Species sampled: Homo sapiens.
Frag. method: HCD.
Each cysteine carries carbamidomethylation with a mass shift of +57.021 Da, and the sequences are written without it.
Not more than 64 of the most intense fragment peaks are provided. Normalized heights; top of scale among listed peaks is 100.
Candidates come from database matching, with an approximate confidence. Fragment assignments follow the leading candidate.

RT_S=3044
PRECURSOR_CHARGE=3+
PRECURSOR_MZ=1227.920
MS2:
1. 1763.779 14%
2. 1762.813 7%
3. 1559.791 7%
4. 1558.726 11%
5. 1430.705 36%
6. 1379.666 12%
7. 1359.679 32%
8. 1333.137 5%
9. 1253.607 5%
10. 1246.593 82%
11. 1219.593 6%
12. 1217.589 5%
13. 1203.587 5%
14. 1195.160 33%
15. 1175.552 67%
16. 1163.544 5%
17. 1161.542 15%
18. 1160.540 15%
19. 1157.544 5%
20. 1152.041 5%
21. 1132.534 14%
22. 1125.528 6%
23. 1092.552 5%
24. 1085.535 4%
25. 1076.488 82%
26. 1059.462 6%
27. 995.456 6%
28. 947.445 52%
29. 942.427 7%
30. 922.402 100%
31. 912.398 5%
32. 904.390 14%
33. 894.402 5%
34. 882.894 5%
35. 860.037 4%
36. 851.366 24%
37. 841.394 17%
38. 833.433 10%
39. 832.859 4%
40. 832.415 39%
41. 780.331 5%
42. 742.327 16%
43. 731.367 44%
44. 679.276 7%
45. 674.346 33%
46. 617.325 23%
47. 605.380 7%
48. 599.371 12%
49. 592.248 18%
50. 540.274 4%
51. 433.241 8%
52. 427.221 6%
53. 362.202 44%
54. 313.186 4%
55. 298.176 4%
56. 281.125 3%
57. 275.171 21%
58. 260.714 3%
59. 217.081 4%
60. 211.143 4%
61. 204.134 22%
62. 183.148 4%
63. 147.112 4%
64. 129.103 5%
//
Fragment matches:
  129.103 y1-H2O
  147.112 y1
  183.148 int. PL-CO
  204.134 y2
  211.143 int. PL
  217.081 int. DT
  275.171 y3
  298.176 int. PLS
  313.186 int. LQA
  362.202 y4
  427.221 int. PLSE
  433.241 y5
  617.325 y7
  674.346 y8
  731.367 y9
  832.415 y10
  947.445 y11
  1059.462 y12-NH3
  1076.488 y12
  1157.544 y13-H2O
  1175.552 y13
  1246.593 y14
  1359.679 y15
  1430.705 y16
Potential peptides:
#1 (ac)-HGDTAASTAAPLSEEGEVTSGLQALAVEDTGGPSASAGK	very likely, 90%
Modified residues: acetylation on the N-terminus | Molecular formula: C152H245N43O63 | Cleavages seen: 15 of 38 | Protein match: PAXIP1-associated glutamate-rich protein 1 (PAGR1, Q9BTK6) | Location: 7-45 | Taxon: Homo sapiens | Observed mass: 3680.738 Da | Residues the ladder does not order: H1-Q23, P33-S34